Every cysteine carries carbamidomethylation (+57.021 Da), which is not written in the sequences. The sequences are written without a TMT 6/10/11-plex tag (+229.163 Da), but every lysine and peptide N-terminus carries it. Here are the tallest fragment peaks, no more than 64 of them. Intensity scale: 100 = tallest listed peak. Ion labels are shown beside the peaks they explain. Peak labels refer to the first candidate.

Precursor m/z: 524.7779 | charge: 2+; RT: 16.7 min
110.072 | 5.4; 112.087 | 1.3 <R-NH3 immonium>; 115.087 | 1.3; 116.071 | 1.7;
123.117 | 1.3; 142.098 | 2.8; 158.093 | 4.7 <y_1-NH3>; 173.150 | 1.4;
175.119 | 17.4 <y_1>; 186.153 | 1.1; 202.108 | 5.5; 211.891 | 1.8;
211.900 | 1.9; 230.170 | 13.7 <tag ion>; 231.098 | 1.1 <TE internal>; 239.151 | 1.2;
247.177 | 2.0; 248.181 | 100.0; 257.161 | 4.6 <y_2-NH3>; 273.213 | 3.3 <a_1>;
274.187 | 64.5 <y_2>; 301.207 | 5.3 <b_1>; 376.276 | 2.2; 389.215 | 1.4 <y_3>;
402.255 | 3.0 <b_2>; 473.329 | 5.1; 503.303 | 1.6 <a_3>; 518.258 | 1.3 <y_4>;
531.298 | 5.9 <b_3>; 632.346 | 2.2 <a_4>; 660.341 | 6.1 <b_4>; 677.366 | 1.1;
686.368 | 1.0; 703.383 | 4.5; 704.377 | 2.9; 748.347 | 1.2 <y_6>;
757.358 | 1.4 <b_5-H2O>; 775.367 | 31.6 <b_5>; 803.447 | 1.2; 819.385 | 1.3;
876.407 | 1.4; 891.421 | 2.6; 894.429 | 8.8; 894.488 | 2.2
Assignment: ATEEDVR, probability 0.99
Chemical formula: C40[13C]4H74N11[15N]O17 | Theoretical neutral mass: 1047.5399 Da | Error: +1.2 ppm | Explained intensity: 51% | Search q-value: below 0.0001 | Order not fixed by the main ion series: none

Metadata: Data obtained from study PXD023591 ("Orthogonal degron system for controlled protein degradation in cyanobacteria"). Species: Synechococcus elongatus PCC 7942 = FACHB-805. Recorded for this sample: strain: PCC 7942; method: TMT labelling, nanoLC-MS/MS Q Exactive HF-X, HCD DDA; mixed conditions: uninduced, 2 h induced, 4 h induced degron system (3 replicates each). Enzymatic digestion was performed using trypsin.